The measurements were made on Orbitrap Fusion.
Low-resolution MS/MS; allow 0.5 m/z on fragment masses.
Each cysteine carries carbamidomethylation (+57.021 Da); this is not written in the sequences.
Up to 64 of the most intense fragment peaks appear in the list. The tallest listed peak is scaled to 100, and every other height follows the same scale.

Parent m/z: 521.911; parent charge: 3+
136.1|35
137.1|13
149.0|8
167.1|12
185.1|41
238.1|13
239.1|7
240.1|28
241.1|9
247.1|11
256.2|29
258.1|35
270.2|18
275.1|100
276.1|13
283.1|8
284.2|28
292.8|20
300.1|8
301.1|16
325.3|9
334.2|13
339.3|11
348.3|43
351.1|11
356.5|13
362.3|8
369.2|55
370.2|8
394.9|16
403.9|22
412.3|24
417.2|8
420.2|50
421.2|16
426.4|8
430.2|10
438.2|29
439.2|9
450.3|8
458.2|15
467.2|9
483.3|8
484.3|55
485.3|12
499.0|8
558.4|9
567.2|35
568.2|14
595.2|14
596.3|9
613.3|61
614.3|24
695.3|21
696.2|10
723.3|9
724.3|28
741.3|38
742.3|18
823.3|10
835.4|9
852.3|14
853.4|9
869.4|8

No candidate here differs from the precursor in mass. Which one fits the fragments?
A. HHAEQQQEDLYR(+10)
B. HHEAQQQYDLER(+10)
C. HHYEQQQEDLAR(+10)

The answer is C. b and y ions that find a matching peak: 6 for A, 6 for B and 16 for C.

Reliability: secure, 99%
Annotated peaks: 275.1 -> b2 | 613.3 -> y5 | 369.2 -> y3 | 484.3 -> y4 | 420.2 -> b3-H2O | 348.3 -> b5²⁺ | 185.1 -> y1 | 741.3 -> y6 | 136.1 -> Y immonium | 567.2 -> b4 | 438.2 -> b3 | 256.2 -> y2 | 724.3 -> y6-NH3 | 284.2 -> b4²⁺ | 412.3 -> b6²⁺ | 614.3 -> y5 M+1 | 695.3 -> b5 | 742.3 -> y6 M+1 | 421.2 -> b3-H2O M+1 | 568.2 -> b4 M+1 | 238.1 -> y2-H2O | 485.3 -> y4 M+1 | 167.1 -> y1-H2O | 247.1 -> a2 | 696.2 -> b5 M+1 | 823.3 -> b6 | 467.2 -> y4-NH3 or b7-H2O²⁺ | 439.2 -> b3 M+1 | 370.2 -> y3 M+1 | 869.4 -> y7 | 362.3 -> y6-H2O²⁺